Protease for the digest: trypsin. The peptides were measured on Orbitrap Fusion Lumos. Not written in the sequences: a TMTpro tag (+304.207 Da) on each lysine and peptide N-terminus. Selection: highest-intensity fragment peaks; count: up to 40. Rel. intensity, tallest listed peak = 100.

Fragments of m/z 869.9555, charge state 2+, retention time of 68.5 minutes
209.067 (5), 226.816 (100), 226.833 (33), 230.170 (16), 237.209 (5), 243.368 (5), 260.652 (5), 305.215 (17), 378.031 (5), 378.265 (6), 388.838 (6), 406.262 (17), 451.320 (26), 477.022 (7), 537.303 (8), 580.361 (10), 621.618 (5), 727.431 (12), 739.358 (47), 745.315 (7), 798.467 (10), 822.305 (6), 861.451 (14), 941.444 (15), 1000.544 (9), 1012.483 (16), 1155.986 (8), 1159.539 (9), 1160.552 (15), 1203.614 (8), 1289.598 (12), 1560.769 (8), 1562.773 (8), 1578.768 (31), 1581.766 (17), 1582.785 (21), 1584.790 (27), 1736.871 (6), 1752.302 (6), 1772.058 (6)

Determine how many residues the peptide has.
Length: 10 residues.

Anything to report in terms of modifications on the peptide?
Modifications to report: none.

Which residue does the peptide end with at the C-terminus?
K (lysine).

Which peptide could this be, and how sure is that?
TMSDMAAFEK
Probability correct: 99%

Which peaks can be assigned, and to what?
451.320 → y1
580.361 → y2
727.431 → y3
798.467 → y4
1000.544 → y6
406.262 → b1
537.303 → b2
739.358 → b4
941.444 → b6
1012.483 → b7
1159.539 → b8
378.265 → a1
305.215 → cleaved tag

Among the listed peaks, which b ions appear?
b1, b2, b4, b6, b7 and b8.

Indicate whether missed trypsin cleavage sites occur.
Count: 0.